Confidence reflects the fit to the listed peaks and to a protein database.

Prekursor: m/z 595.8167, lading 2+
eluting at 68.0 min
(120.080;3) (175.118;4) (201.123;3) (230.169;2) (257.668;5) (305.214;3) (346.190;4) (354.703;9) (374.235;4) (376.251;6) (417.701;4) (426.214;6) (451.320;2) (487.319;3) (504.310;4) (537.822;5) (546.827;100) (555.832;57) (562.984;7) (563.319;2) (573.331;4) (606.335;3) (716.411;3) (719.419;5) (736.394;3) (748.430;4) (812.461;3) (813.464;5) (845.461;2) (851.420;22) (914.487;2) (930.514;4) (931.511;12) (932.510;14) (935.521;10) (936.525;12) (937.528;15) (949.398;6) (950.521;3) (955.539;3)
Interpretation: (+304.21)-S(+79.97)IFNLGR
Assignment confidence: very strong
Precursor error: +0.6 ppm | Share of listed intensity explained: 34% | Cleavages seen: 3 of 6 | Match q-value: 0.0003 | Measured neutral mass: 1189.619 Da | Residues the ladder does not order: F3-G6
Assignments: 175.118 [y1] | 606.335 [y5] | 719.419 [y6] | 487.319 [b2-98] | 748.430 [b4-98] | 546.827 [parent-98^2] | 120.080 [imm. F] | 305.214 [tag ion]

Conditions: The sample material stems from Homo sapiens. The proteins had been digested by trypsin. MS2 spectra: HCD, acquired on Orbitrap Fusion Lumos.